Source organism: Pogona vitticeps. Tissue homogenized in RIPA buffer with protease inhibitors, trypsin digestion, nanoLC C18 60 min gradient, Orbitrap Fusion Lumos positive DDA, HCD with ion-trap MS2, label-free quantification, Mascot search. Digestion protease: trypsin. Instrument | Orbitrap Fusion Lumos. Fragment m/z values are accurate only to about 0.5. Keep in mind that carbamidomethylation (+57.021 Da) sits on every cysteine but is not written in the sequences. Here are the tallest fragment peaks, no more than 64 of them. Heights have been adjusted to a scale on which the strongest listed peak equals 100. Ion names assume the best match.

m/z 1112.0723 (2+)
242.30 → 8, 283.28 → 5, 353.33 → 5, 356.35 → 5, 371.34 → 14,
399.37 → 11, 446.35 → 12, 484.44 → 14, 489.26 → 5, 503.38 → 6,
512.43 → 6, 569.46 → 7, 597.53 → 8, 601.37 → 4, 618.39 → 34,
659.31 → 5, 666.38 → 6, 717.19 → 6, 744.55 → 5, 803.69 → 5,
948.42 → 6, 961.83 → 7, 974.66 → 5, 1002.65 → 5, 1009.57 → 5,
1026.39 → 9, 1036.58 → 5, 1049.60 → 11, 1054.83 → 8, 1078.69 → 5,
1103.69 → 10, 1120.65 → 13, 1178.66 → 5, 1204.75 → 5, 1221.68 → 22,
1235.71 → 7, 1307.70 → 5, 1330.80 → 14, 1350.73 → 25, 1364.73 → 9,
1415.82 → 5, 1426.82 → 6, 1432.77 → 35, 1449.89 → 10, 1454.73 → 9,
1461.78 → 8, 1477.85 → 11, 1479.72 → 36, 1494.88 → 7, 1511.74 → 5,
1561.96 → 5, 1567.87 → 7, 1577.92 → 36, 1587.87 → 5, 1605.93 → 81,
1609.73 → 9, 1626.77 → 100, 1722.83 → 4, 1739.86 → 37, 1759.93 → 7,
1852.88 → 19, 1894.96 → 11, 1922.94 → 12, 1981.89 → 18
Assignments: y6 at 618.39 | y9 +RFQ at 1049.60 | y10 +A at 1120.65 | y11 +T at 1221.68 | y12 +E at 1350.73 | y13 +E at 1479.72 | y14 +F at 1626.77 | y15 +I at 1739.86 | y16 +L at 1852.88 | y17 +E at 1981.89 | b2 +LK at 242.30 | b3 +E at 371.34 | b4 +L at 484.44 | b5 +I at 597.53 | b6 +F at 744.55 | b8 +EE at 1002.65 | b9 +T at 1103.69 | b11 +AR at 1330.80 | b12 +F at 1477.85 | b13 +Q at 1605.93 | b13++ at 803.69 | b15 +PG at 1759.93 | b16 +Y at 1922.94 | b17++ +Q at 1026.39 | y3-H2O at 283.28 | y4-H2O at 446.35 | y5-H2O at 503.38 | y6-NH3 at 601.37 | y11-NH3 at 1204.75 | y13-H2O at 1461.78 | y14-NH3 at 1609.73 | y15-NH3 at 1722.83 | b3-H2O at 353.33 | b13-H2O at 1587.87 | a5 at 569.46 | a8 at 974.66 | a12 at 1449.89 | a13 at 1577.92
Top hit: LKELIFEETARFQPGYQGP
ID confidence: 99%
PTMs: none
Chemical formula: C103H155N25O30
Calculated mass: 2222.1372 Da
Share of listed intensity explained: 77%
Cleavages seen: 15 of 18
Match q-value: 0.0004
Species: Pogona vitticeps
Precursor neutral mass: 2222.130 Da
Residues the ladder does not order: L1-K2, P14-G15, G18-P19